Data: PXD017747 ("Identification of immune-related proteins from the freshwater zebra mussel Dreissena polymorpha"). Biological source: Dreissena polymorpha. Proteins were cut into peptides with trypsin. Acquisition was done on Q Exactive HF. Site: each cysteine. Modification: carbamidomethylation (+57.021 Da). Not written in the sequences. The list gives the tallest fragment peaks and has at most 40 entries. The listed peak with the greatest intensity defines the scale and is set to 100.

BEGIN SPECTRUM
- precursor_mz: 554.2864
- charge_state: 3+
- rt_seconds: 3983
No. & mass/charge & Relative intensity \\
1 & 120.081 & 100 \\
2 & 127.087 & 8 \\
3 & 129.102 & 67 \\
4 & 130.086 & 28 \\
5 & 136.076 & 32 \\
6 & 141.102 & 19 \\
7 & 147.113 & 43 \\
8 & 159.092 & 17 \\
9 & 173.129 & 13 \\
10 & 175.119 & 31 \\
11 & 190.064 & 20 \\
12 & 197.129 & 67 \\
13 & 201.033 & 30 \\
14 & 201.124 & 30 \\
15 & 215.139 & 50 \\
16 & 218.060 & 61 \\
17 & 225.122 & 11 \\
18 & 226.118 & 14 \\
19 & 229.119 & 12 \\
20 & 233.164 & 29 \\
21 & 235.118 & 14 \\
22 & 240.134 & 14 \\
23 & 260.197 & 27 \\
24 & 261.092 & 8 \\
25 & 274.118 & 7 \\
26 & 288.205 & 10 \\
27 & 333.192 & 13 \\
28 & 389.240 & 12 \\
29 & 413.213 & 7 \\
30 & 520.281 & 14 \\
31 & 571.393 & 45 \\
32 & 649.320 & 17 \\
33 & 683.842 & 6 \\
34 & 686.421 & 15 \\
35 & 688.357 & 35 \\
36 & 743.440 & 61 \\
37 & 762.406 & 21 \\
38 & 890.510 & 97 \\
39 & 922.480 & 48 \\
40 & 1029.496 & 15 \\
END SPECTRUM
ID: ELEGDLNKLEMEIK [99%]
Modifications: none; Precursor mass error: -0.9 ppm; Share of listed intensity explained: 33%; Residues whose order the peaks leave open: E1-N7
Peak annotations: y1-H2O = 129.102, y1-NH3 = 130.086, y1 = 147.113, a2 = 215.139, b2-H2O = 225.122, y2 = 260.197, y3 = 389.240, y4 = 520.281, y5 = 649.320, y6 = 762.406, y7 = 890.510